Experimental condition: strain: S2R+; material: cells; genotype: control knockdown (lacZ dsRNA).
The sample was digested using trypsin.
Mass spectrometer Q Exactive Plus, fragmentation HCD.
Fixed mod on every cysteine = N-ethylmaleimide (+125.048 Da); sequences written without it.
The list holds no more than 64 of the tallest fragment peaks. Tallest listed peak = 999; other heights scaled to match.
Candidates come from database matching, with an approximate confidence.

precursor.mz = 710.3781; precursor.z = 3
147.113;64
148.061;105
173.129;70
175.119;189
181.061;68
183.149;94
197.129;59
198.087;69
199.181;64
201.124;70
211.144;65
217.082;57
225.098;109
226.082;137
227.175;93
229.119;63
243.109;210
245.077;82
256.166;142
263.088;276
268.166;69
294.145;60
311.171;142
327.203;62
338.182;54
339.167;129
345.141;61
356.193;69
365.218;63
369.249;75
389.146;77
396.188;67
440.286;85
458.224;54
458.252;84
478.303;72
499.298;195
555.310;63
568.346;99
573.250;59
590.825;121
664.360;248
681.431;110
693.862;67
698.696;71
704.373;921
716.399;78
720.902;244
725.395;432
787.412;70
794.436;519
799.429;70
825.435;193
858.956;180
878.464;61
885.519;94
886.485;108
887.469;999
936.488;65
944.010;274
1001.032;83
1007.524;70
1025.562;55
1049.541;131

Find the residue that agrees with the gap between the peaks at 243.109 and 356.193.
Between the peaks lies a gap of 113.084, matching leucine or isoleucine (L/I), for which the residue mass is 113.084.

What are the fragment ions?
  175.119 y1
  225.098 b2-18
  226.082 b2-17
  243.109 b2
  338.182 b3-18
  339.167 b3-17
  356.193 b3
  396.188 b4-17
  499.298 y4
  555.310 y9^2
  590.825 y10^2
  664.360 y11^2
  693.862 b12-18^2
  704.373 precursor-18^3
  720.902 y12^2
  725.395 y6
  794.436 y13^2
  858.956 y14^2
  878.464 y15-18^2
  887.469 y15^2
  944.010 y16^2
  1001.032 y17^2

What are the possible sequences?
QNIGEFLFALRDPEPQVR (near certain, 99%)